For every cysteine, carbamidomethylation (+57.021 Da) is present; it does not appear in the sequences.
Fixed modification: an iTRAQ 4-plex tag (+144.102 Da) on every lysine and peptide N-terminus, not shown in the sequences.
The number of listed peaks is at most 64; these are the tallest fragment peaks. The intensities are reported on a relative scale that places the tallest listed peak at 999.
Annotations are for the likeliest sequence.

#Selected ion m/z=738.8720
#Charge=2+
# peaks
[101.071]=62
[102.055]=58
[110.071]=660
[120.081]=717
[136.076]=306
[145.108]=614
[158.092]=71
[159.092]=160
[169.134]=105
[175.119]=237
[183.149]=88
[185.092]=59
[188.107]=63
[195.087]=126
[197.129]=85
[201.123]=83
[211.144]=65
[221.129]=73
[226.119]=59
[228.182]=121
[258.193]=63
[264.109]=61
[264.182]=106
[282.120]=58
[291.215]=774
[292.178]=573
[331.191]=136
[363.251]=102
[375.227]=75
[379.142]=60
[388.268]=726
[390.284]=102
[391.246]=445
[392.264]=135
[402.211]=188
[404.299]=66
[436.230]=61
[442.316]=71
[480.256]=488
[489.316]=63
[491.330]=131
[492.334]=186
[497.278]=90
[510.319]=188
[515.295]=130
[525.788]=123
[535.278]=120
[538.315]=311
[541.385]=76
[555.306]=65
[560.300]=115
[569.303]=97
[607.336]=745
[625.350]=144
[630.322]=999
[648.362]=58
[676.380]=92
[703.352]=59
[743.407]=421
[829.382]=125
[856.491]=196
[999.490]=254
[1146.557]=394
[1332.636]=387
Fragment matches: imm(F) = 120.081, whole tag = 145.108, y_1-NH3 = 158.092, imm(W) = 159.092, y_1 = 175.119, b_1 = 331.191, y_4 = 480.256, b_3 = 535.278, b_4 = 648.362, y_7 = 829.382, y_9 = 999.490, y_10 = 1146.557
First choice: WFGISFDTFGR, almost certain
Modifications: only the fixed ones | Formula: C69[13C]3H97N16[15N]O17 | Explained intensity: 25% | Bond coverage: 6 of 10 | Source protein: Methionine--tRNA ligase, cytoplasmic (Mars1, Q68FL6) | Protein positions: 348-358 | Organism: Mus musculus

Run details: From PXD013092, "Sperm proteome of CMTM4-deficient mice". The sample comes from Mus musculus. The sample was digested using trypsin. Acquisition instrument: Q Exactive.